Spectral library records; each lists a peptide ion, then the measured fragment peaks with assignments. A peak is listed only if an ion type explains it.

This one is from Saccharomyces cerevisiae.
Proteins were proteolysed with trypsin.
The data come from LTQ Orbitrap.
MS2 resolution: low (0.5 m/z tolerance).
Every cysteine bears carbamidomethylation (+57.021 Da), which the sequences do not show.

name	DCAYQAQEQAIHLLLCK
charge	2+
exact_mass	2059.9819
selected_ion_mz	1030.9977
"mz","Abund","ion"
"420.44","1670","y3"
"533.45","2841","y4"
"767.44","1305","y13-H2O^2"
"776.57","1201","y13^2"
"783.50","6267","y6"
"820.39","1015","b7-NH3"
"837.32","1800","b7"
"857.99","3767","y14^2"
"893.59","2875","y15^2"
"896.54","2672","y7"
"949.30","1222","b8-NH3"
"964.71","2057","y16-H2O^2"
"967.56","5397","y8"
"973.53","10000","y16^2"
"1077.68","992","y9-H2O"
"1078.73","1461","y9-NH3"
"1095.61","3065","y9"
"1165.40","1889","b10"
"1224.77","3903","y10"
"1278.58","1157","b11"
"1335.69","1578","y11-NH3"
"1352.93","3061","y11"
"1415.52","4134","b12"
"1423.71","7851","y12"
"1528.61","3974","b13"
"1534.98","1239","y13-NH3"
"1551.79","1999","y13"
"1641.82","5617","b14"
"1737.86","1032","b15-NH3"
"1754.61","4519","b15"
ID confidence: 0.99